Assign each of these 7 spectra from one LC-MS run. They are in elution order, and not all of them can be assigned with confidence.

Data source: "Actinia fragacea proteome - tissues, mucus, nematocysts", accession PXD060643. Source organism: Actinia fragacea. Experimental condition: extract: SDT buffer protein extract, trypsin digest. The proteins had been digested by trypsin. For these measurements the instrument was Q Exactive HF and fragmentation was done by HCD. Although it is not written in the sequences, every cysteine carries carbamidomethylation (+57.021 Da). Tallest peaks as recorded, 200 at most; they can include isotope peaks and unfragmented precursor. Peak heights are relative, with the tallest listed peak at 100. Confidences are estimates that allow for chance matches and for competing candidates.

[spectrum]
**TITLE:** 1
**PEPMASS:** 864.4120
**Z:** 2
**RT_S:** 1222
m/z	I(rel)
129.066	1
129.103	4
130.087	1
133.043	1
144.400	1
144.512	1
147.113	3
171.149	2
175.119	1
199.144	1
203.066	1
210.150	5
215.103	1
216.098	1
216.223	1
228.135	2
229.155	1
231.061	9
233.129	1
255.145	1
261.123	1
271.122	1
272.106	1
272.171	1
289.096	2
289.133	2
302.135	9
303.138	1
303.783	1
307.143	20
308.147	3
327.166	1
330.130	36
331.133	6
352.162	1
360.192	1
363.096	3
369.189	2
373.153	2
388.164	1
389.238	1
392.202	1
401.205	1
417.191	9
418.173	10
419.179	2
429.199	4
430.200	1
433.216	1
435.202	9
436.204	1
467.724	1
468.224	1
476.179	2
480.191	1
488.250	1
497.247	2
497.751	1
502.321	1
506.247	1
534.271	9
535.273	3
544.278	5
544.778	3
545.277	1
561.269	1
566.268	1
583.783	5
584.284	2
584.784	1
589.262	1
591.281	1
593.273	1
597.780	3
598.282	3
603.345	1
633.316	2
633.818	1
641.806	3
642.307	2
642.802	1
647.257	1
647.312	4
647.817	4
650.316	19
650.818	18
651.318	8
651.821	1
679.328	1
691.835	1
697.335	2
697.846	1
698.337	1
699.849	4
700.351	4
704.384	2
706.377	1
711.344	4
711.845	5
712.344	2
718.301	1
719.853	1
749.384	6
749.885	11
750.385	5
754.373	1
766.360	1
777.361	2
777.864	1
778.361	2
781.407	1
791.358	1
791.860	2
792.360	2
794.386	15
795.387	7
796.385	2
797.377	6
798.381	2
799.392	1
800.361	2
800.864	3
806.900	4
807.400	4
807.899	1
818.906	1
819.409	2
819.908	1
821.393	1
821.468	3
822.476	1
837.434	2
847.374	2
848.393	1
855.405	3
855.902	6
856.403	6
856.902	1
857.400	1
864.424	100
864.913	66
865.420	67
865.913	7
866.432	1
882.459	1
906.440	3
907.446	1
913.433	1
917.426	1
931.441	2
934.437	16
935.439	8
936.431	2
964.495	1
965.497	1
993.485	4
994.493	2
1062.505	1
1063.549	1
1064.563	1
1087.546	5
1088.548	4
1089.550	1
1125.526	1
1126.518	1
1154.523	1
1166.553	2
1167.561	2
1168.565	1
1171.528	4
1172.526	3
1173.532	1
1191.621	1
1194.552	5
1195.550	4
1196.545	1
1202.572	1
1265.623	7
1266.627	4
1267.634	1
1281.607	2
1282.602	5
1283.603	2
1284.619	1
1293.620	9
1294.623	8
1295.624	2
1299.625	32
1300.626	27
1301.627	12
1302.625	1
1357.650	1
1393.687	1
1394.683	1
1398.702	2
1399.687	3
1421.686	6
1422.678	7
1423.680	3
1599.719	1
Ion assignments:
147.113 → y1 +K
307.143 → y2 +C
435.202 → y3 +Q
534.271 → y4 +V
697.335 → y5 +Y
794.386 → y6 +P
931.441 → y7 +H
1087.546 → y8 +R
544.278 → y8 2+
1202.572 → y9 +D
1299.625 → y10 +P
650.316 → y10 2+
1398.702 → y11 +V
699.849 → y11 2+
749.384 → y12 2+ +V
806.900 → y13 2+ +D
231.061 → b2 +DD
330.130 → b3 +V
429.199 → b4 +V
797.377 → b7 +PDR
934.437 → b8 +H
467.724 → b8 2+
1194.552 → b10 +PY
597.780 → b10 2+
1293.620 → b11 +V
647.312 → b11 2+
1421.686 → b12 +Q
711.344 → b12 2+
791.358 → b13 2+ +C
129.103 → y1-H2O
130.087 → y1-NH3
289.133 → y2-H2O
417.191 → y3-H2O
418.173 → y3-NH3
777.361 → y6-NH3
593.273 → y9-NH3 2+
1281.607 → y10-H2O
1282.602 → y10-NH3
641.806 → y10-NH3 2+
589.262 → b10-NH3 2+
203.066 → a2
302.135 → a3
401.205 → a4
906.440 → a8
1166.553 → a10
1265.623 → a11
1393.687 → a12
855.405 → prec-H2O 2+
855.902 → prec-NH3 2+
171.149 → VV-CO internal
199.144 → VV internal
215.103 → DV internal
228.135 → VQ internal
233.129 → PY-CO internal
261.123 → PY internal
289.096 → QC internal
360.192 → PYV internal
369.189 → PDR internal
388.164 → VQC internal
488.250 → PYVQ internal
497.247 → HPYV internal
506.247 → PDRH internal
766.360 → PDRHPY internal
133.043 → imm. C(cam)
303.138 → a3 isotope
308.147 → y2 isotope
331.133 → b3 isotope
419.179 → y3-NH3 isotope
430.200 → b4 isotope
436.204 → y3 isotope
468.224 → b8 2+ isotope
535.273 → y4 isotope
544.778 → y8 2+ isotope
545.277 → y8 2+ 2nd isotope
598.282 → b10 2+ isotope
642.307 → y10-NH3 2+ isotope
647.817 → b11 2+ isotope
650.818 → y10 2+ isotope
651.318 → y10 2+ 2nd isotope
651.821 → y10 2+ 3rd isotope
698.337 → y5 isotope
700.351 → y11 2+ isotope
711.845 → b12 2+ isotope
712.344 → b12 2+ 2nd isotope
778.361 → y6-NH3 isotope
791.860 → b13 2+ isotope
792.360 → b13 2+ 2nd isotope
795.387 → y6 isotope
796.385 → y6 2nd isotope
798.381 → b7 isotope
799.392 → b7 2nd isotope
807.400 → y13 2+ isotope
807.899 → y13 2+ 2nd isotope
856.403 → prec-NH3 2+ isotope
856.902 → prec-NH3 2+ 2nd isotope
857.400 → prec-NH3 2+ 3rd isotope
907.446 → a8 isotope
935.439 → b8 isotope
1088.548 → y8 isotope
1089.550 → y8 2nd isotope
1167.561 → a10 isotope
1168.565 → a10 2nd isotope
1195.550 → b10 isotope
1196.545 → b10 2nd isotope
1266.627 → a11 isotope
1267.634 → a11 2nd isotope
1283.603 → y10-NH3 isotope
1294.623 → b11 isotope
1295.624 → b11 2nd isotope
1300.626 → y10 isotope
1301.627 → y10 2nd isotope
1302.625 → y10 3rd isotope
1394.683 → a12 isotope
1422.678 → b12 isotope
1423.680 → b12 2nd isotope
Shortlist:
  DDVVPDRHPYVQCK [99%]
Mods: only the fixed ones; Formula: C74H114N22O24S; Calculated monoisotopic mass: 1726.8097 Da; Matched intensity: 59%; Specificity: one end was not made by the enzyme

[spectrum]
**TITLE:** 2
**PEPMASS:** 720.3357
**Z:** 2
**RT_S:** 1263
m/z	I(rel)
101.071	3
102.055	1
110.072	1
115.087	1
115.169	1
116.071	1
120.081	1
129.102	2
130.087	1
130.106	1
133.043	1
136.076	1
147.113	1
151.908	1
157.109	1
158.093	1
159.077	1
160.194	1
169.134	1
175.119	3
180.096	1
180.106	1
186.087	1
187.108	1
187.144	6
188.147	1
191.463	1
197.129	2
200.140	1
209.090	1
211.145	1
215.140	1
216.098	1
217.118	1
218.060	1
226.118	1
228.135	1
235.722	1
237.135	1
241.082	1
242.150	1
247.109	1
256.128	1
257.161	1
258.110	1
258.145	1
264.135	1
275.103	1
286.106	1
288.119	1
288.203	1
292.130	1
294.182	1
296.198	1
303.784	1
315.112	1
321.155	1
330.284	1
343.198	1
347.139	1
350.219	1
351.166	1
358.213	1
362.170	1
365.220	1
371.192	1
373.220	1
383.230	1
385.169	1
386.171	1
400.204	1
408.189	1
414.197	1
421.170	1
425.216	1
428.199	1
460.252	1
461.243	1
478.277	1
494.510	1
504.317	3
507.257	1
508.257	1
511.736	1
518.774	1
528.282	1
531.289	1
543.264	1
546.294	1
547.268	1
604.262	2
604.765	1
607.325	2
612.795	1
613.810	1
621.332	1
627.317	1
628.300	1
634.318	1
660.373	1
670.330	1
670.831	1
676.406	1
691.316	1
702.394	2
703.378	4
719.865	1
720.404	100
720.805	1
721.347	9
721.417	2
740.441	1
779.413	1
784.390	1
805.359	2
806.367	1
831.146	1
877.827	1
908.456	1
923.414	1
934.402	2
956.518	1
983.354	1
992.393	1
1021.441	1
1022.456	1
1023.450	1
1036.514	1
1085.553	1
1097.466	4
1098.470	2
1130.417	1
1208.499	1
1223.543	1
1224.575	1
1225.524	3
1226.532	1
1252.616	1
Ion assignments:
217.118 → y2 +PT
373.220 → y3 +R
460.252 → y4 +S
531.289 → y5 +A
691.316 → y6 +C
805.359 → y7 +N
934.402 → y8 +E
1097.466 → y9 +Y
1225.524 → y10 +Q
215.140 → b2 +TI
343.198 → b3 +Q
1223.543 → b10
102.055 → y1-H2O
1208.499 → y10-NH3
604.262 → y10-H2O 2+
197.129 → b2-H2O
187.144 → a2
421.170 → QYE internal
101.071 → imm. Q
133.043 → imm. C(cam)
136.076 → imm. Y
188.147 → a2 isotope
604.765 → y10-H2O 2+ isotope
806.367 → y7 isotope
1098.470 → y9 isotope
1226.532 → y10 isotope
Shortlist:
  TIQYENCASRPT [99%]
Mods: only the fixed ones; Formula: C59H94N18O22S; Calculated monoisotopic mass: 1438.6511 Da; Matched intensity: 19%; Specificity: one end was not made by the enzyme

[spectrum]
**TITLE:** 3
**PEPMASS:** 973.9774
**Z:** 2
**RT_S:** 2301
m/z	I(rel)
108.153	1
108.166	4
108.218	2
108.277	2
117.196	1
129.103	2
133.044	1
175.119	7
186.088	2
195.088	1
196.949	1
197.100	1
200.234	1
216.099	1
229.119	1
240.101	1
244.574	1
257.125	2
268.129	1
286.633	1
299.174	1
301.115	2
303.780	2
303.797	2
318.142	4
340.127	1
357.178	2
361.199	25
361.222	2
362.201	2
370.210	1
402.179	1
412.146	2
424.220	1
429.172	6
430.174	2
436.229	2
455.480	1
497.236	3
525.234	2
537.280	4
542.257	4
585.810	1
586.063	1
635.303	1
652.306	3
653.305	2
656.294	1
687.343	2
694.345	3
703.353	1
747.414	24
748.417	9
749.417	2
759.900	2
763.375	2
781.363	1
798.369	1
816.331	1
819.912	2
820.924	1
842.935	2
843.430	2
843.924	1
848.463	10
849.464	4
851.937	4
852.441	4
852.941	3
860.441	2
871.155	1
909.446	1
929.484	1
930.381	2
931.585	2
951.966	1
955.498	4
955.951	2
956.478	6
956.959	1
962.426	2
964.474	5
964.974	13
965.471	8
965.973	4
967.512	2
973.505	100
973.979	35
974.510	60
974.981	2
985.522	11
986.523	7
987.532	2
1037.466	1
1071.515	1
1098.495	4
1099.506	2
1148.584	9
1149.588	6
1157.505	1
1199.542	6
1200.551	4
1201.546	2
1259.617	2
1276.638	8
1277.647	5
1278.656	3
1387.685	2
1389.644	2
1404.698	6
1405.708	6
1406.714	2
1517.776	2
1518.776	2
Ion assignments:
175.119 → y1 +R
436.229 → y3 +NF
537.280 → y4 +T
747.414 → y6 +PI
848.463 → y7 +T
985.522 → y8 +H
1148.584 → y9 +Y
1276.638 → y10 +Q
1404.698 → y11 +Q
1517.776 → y12 +I
851.937 → y14 2+ +GQ
909.446 → y15 2+ +D
301.115 → b4
429.172 → b5 +Q
542.257 → b6 +I
798.369 → b8 +QQ
1098.495 → b10 +YH
1199.542 → b11 +T
967.512 → y8-H2O
1259.617 → y10-NH3
1387.685 → y11-NH3
694.345 → y11-NH3 2+
842.935 → y14-H2O 2+
412.146 → b5-NH3
525.234 → b6-NH3
652.306 → b7-H2O
216.099 → a3
964.474 → prec-H2O 2+
964.974 → prec-NH3 2+
186.088 → GQ internal
257.125 → QQ internal
299.174 → GQI internal
370.210 → QIQ internal
402.179 → YHT internal
430.174 → b5 isotope
653.305 → b7-H2O isotope
748.417 → y6 isotope
749.417 → y6 2nd isotope
843.430 → y14-H2O 2+ isotope
843.924 → y14-H2O 2+ 2nd isotope
849.464 → y7 isotope
852.441 → y14 2+ isotope
852.941 → y14 2+ 2nd isotope
965.471 → prec-NH3 2+ isotope
965.973 → prec-NH3 2+ 2nd isotope
986.523 → y8 isotope
987.532 → y8 2nd isotope
1099.506 → b10 isotope
1149.588 → y9 isotope
1200.551 → b11 isotope
1201.546 → b11 2nd isotope
1277.647 → y10 isotope
1278.656 → y10 2nd isotope
1405.708 → y11 isotope
1406.714 → y11 2nd isotope
1518.776 → y12 isotope
Shortlist:
  AGDGQIQQYHTPITNFR via the M+1 peak [99%]
Mods: none; Formula: C85H128N26O27; Calculated monoisotopic mass: 1944.9442 Da; Matched intensity: 43%

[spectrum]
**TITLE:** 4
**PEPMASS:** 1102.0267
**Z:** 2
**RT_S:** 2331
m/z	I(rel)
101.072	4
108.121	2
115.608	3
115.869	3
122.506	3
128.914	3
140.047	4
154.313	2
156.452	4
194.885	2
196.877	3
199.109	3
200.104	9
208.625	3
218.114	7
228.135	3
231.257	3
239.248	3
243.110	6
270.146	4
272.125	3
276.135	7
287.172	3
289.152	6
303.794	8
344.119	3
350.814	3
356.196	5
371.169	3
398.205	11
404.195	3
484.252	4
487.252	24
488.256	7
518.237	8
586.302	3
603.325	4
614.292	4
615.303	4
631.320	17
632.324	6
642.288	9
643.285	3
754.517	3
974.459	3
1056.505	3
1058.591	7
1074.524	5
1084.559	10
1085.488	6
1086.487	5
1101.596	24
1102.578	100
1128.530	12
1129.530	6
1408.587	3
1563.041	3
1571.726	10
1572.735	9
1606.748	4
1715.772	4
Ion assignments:
218.114 → y2 +QA
289.152 → y3 +A
487.252 → y5 +PT
615.303 → y6 +Q
1128.530 → y11
1571.726 → y16
276.135 → b2 +FQ
404.195 → b3 +Q
518.237 → b4 +N
631.320 → b5 +L
1074.524 → b10
200.104 → y2-H2O
272.125 → y3-NH3
614.292 → b5-NH3
1056.505 → b10-H2O
603.325 → a5
199.109 → TP internal
228.135 → NL internal
243.110 → QN internal
270.146 → PTA internal
356.196 → QNL internal
371.169 → QQN internal
398.205 → QPTA internal
484.252 → QQNL internal
642.288 → PSSQNQ internal
101.072 → imm. Q
488.256 → y5 isotope
632.324 → b5 isotope
643.285 → PSSQNQ internal isotope
1129.530 → y11 isotope
1572.735 → y16 isotope
Shortlist:
  FQQNLPSGTTPSSQNQPTAQA via the M+1 peak [90%]
Mods: none; Formula: C92H144N28O35; Calculated monoisotopic mass: 2201.0349 Da; Matched intensity: 48%

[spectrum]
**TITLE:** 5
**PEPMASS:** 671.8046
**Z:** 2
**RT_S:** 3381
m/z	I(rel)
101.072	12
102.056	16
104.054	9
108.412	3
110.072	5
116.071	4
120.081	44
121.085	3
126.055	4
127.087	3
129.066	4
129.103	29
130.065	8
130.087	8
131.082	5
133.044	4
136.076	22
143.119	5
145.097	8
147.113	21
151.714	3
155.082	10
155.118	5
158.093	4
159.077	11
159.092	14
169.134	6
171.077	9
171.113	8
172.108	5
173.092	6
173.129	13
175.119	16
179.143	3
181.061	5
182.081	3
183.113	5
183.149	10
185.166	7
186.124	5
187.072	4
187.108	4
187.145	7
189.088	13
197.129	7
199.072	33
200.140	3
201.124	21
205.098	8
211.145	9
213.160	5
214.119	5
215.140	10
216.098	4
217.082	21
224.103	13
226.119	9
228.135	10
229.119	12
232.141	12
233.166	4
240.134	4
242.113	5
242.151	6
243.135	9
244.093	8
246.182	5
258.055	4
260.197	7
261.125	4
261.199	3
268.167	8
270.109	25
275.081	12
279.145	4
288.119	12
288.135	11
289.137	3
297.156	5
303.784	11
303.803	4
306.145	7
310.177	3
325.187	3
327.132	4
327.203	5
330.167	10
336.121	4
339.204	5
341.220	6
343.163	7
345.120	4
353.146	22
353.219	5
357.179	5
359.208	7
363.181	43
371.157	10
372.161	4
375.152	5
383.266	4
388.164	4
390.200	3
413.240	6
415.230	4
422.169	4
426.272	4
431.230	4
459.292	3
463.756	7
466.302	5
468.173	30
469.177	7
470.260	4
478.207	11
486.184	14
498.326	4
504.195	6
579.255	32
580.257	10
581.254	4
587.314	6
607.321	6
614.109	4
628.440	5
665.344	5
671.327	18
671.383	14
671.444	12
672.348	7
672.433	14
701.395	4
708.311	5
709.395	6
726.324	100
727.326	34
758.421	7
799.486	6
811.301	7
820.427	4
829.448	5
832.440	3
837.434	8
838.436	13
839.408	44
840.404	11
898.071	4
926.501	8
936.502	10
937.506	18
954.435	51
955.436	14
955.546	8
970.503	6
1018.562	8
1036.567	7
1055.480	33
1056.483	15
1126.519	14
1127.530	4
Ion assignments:
175.119 → y1 +R
232.141 → y2 +G
363.181 → y3 +M
478.207 → y4 +D
579.255 → y5 +T
726.324 → y6 +F
839.408 → y7 +I
954.435 → y8 +D
1055.480 → y9 +T
1126.519 → y10 +A
217.082 → b2 +ES
288.119 → b3 +A
504.195 → b5 +TD
158.093 → y1-NH3
708.311 → y6-H2O
199.072 → b2-H2O
270.109 → b3-H2O
371.157 → b4-H2O
486.184 → b5-H2O
102.056 → a1
189.088 → a2
131.082 → SA-CO internal
145.097 → AT-CO internal
155.082 → AT-H2O internal
159.077 → SA internal
173.092 → AT internal
201.124 → DI-CO internal
229.119 → DI internal
330.167 → TDI internal
375.152 → SATD internal
104.054 → imm. M
120.081 → imm. F
121.085 → imm. F isotope
372.161 → b4-H2O isotope
580.257 → y5 isotope
727.326 → y6 isotope
955.436 → y8 isotope
1056.483 → y9 isotope
1127.530 → y10 isotope
Shortlist:
  ESATDIFTDMGR [99%]
Mods: none; Formula: C55H87N15O22S; Calculated monoisotopic mass: 1341.5871 Da; Matched intensity: 46%; Specificity: one end was not made by the enzyme

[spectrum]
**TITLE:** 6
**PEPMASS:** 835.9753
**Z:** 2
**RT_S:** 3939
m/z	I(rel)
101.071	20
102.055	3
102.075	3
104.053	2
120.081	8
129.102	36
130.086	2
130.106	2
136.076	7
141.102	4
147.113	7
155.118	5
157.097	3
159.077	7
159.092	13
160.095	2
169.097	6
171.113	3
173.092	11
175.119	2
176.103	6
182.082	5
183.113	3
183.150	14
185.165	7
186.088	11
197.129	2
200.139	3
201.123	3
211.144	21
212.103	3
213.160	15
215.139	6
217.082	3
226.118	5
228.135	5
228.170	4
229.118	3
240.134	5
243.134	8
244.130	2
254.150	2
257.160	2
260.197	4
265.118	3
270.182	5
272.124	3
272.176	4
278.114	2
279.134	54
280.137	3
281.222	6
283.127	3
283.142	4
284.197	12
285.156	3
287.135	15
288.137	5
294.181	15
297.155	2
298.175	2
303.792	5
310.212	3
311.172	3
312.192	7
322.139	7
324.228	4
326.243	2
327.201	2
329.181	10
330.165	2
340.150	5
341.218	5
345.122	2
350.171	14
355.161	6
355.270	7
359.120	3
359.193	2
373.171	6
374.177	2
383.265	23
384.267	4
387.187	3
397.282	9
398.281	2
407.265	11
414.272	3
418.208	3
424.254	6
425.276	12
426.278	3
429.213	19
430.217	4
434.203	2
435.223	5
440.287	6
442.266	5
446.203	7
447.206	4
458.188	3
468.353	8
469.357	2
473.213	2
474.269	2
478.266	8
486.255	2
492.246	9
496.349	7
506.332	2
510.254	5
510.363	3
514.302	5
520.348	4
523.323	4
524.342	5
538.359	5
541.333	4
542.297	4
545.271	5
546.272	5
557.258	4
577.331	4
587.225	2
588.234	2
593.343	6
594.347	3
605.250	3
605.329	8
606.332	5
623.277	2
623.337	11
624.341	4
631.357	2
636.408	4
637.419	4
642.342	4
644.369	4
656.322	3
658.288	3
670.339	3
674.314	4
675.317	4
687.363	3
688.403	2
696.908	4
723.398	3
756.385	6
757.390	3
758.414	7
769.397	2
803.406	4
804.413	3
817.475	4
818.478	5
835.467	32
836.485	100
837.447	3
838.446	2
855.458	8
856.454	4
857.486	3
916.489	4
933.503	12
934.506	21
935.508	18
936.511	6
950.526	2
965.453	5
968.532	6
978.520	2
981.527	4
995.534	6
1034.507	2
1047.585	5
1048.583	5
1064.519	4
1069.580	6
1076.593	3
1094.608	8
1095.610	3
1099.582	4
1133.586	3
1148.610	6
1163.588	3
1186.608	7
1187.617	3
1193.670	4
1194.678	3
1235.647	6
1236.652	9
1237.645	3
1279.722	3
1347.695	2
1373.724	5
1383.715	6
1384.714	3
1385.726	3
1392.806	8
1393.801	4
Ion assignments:
182.082 → y1 +Y
279.134 → y2 +P
350.171 → y3 +A
478.266 → y4 +K
577.331 → y5 +V
1034.507 → y9
1133.586 → y10 +V
211.144 → b2 +LP
324.228 → b3 +L
425.276 → b4 +T
538.359 → b5 +I
995.534 → b9
1094.608 → b10 +V
1193.670 → b11 +V
1392.806 → b13 +KA
696.908 → b13 2+
407.265 → b4-H2O
520.348 → b5-H2O
978.520 → b9-NH3
1076.593 → b10-H2O
688.403 → b13-NH3 2+
183.150 → a2
397.282 → a4
510.363 → a5
294.181 → PLT-H2O internal
312.192 → PLT internal
327.201 → IVN internal
359.120 → NDE internal
458.188 → VNDE internal
524.342 → PLTIV internal
102.055 → imm. E
136.076 → imm. Y
280.137 → y2 isotope
398.281 → a4 isotope
426.278 → b4 isotope
1095.610 → b10 isotope
1194.678 → b11 isotope
1393.801 → b13 isotope
Shortlist:
  LPLTIVNDEVVKAPY [99%]
Mods: none; Formula: C78H127N17O23; Calculated monoisotopic mass: 1669.9291 Da; Matched intensity: 22%; Specificity: one end was not made by the enzyme

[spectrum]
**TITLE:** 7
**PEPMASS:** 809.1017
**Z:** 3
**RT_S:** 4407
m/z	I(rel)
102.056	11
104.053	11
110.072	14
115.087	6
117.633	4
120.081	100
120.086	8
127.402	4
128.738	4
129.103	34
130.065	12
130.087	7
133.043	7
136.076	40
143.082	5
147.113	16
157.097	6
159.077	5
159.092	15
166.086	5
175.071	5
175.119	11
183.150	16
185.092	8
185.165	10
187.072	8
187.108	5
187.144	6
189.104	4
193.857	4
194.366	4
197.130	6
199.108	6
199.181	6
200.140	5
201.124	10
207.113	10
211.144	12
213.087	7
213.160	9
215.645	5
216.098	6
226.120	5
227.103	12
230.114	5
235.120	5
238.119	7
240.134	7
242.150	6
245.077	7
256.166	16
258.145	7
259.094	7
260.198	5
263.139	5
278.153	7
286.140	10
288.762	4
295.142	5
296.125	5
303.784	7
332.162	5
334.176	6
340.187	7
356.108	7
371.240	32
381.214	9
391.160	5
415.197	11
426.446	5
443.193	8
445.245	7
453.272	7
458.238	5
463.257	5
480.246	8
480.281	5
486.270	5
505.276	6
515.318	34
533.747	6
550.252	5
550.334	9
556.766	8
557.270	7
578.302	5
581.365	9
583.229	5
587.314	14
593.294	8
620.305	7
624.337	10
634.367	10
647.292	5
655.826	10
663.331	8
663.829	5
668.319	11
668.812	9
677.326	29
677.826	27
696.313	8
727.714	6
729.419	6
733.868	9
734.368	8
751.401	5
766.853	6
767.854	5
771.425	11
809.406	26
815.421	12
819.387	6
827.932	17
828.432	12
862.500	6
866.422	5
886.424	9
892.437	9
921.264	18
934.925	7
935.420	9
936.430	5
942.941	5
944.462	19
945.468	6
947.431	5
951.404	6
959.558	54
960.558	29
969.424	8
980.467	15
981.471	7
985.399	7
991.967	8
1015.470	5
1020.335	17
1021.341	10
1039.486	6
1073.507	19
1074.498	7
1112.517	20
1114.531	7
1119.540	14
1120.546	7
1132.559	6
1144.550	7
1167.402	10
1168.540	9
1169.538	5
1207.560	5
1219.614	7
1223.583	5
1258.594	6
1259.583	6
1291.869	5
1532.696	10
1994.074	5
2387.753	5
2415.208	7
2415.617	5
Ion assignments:
147.113 → y1 +K
260.198 → y2 +L
515.318 → y5 +PAS
862.500 → y8 +SFL
959.558 → y9 +P
480.281 → y9 2+
827.932 → y15 2+
143.082 → b1 +[+43.0058]-V
256.166 → b2 +I
634.367 → b5 +LHQ
771.425 → b6 +H
620.305 → b10 2+
677.326 → b11 2+ +N
733.868 → b12 2+ +I
129.103 → y1-H2O
130.087 → y1-NH3
201.124 → y4-NH3 2+
668.319 → b11-H2O 2+
668.812 → b11-NH3 2+
115.087 → a1
332.162 → PSF internal
445.245 → IPSF internal
583.229 → PPCNN internal
696.313 → PPCNNI internal
110.072 → imm. H
120.081 → imm. F
133.043 → imm. C(cam)
677.826 → b11 2+ isotope
734.368 → b12 2+ isotope
828.432 → y15 2+ isotope
960.558 → y9 isotope
Shortlist:
  [+43.0058]-VILHQHPPCNNIPSFLPASLK [35%]